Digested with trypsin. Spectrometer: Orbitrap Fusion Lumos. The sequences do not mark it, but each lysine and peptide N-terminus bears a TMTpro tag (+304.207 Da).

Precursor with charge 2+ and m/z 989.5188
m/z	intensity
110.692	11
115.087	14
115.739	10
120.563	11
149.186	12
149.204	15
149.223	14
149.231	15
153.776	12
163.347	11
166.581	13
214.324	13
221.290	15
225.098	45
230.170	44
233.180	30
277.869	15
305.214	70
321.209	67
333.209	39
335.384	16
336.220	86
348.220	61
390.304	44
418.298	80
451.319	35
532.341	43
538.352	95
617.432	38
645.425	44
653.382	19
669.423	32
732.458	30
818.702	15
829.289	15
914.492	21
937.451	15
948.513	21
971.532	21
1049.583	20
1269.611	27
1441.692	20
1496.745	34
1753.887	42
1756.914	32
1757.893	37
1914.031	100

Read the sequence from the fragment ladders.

The 2+ precursor ion, m/z 989.5188, has neutral mass 1977.023 Da.

From a start of water plus a proton (19.018), the y ions read from the C-terminal end:
y1 451.319: +432.301 = K(+304.21)
y2 538.352: +87.033 = S
y3 653.382: +115.030 = D
Last y -> MH+ (whole peptide): 1324.65 = a stretch that the mass alone does not identify

Reading the b ions from the N-terminus, with a proton (1.007) as the start:
b1 418.298: +417.291 = L/I with the terminal +304.21
b ion 532.341: +114.043 = perhaps N, or G + G
b ion 645.425: +113.084 = L/I
b ion 732.458: +87.033 = S
b ion 1049.583: +317.125 = possibly M + W (order not shown)

The complement of y 653.382 lies 276.07 from b 1049.583: possibly E + M(+15.99) (order not shown)

From these steps alone: L<114.043>LS<317.125><276.07>DSK. L is written for L/I.

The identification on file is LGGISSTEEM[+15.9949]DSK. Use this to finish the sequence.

114.043: GG, 114.043 by calculation
317.125: STE, 317.122 by calculation
276.07: EM[+15.9949], 276.078 by calculation
Whole peptide: calculated 1977.022 Da, measured 1977.023.

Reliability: 0.99
Assignments:
whole tag 305.21
a_1+ 390.30
b_1+ 418.30
y_1+ 451.32
b_3+ 532.34
y_2+ 538.35
a_4+ 617.43
b_4+ 645.43
y_3+ 653.38
b_5+ 732.46
b_8+ 1049.58
y_9-CH4SO+ 1269.61
y_12-CH4SO+ 1496.75